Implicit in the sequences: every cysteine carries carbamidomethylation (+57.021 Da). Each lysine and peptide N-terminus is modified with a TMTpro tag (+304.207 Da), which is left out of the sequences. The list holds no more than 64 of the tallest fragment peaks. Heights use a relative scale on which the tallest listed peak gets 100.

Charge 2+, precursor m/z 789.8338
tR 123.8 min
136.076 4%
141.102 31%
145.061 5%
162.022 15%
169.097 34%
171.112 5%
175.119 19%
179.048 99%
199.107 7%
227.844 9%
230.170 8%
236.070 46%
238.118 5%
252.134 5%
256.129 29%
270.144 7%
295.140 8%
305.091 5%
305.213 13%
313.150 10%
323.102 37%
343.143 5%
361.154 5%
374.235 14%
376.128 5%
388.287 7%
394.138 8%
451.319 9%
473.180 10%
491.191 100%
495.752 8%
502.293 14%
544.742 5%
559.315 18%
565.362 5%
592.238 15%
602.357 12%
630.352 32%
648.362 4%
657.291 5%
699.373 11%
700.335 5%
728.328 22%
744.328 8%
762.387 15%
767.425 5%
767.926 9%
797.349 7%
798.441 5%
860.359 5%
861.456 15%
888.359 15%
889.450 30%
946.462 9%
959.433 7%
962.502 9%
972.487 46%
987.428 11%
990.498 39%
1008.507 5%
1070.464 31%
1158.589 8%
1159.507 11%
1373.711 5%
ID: S[Phospho]QGACVTPASGC (99%)
PTMs: phosphorylation on S1
Precursor error: -0.6 ppm
Bond coverage: 9 of 11
Protein match: GTP-binding protein 1 (GTPBP1, O00178)
Location: 658-669
Protein's organism: Homo sapiens
Neutral mass: 1577.653 Da
Order taken from the database: S1-G3
Assigned peaks:
179.048 → y1
236.070 → y2
323.102 → y3
394.138 → y4
491.191 → y5
592.238 → y6
657.291 → b3
728.328 → b4
888.359 → b5
987.428 → b6
305.091 → y3-H2O
376.128 → y4-H2O
473.180 → y5-H2O
502.293 → b2-H3PO4
559.315 → b3-H3PO4
630.352 → b4-H3PO4
889.450 → b6-H3PO4
990.498 → b7-H3PO4
1070.464 → b7-H2O
1158.589 → b9-H3PO4
700.335 → a4
860.359 → a5
959.433 → a6
141.102 → internal PA-CO
145.061 → internal SG
169.097 → internal PA
171.112 → internal TP-CO
199.107 → internal TP
238.118 → internal PAS-H2O
252.134 → internal TPA-H2O
256.129 → internal PAS
270.144 → internal TPA
313.150 → internal PASG
343.143 → internal CVT-H2O
361.154 → internal CVT
305.213 → cleaved tag

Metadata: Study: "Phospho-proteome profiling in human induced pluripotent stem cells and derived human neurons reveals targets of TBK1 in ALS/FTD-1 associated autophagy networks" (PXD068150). Origin (species): Homo sapiens. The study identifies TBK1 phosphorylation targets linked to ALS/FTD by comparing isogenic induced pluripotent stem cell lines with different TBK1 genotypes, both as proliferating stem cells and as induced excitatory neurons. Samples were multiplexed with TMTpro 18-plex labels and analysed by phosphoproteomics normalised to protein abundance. Conditions of this sample: method: TMTpro 18-plex, Orbitrap HCD MS2. Digested with trypsin. The data were collected using HCD fragmentation.